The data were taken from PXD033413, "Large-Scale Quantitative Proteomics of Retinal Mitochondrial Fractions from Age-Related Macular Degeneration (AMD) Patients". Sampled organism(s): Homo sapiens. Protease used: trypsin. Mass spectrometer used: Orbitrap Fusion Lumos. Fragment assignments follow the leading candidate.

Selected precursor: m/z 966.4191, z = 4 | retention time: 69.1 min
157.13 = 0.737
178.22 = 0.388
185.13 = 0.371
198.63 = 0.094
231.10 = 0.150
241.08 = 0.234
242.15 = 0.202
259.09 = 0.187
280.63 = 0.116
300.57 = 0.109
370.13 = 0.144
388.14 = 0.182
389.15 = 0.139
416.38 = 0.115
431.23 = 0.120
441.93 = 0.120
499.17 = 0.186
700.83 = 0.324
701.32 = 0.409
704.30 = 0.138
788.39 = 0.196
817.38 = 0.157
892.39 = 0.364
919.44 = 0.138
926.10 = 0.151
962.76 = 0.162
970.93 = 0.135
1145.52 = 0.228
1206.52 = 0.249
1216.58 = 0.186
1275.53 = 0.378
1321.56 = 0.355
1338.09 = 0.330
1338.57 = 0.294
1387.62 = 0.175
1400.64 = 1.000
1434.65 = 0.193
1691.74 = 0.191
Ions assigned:
y9 1216.58
y11 +PS 1400.64
y11^2+ 700.83
y18^2+ 1145.52
y22^2+ 1338.09
y22^3+ 892.39
y23^2+ +V 1387.62
b2 +AL 185.13
a2 157.13
int(EEE-H2O) 370.13
int(EEE) 388.14
int(MEQ) 389.15
y11^2+ 13C 701.32
Likeliest peptide: ALEEEEMEQVGQAEHLEEEHDPSPEEQDREWK
Match confidence: uncertain
Competing matches: none
Further peaks fit a co-eluting peptide: LQQELDDATMDLEQQR, 2+, precursor 966.95. Ions: b2 242.15, y3 431.23, y6 788.39, y7 919.44, y12 1434.65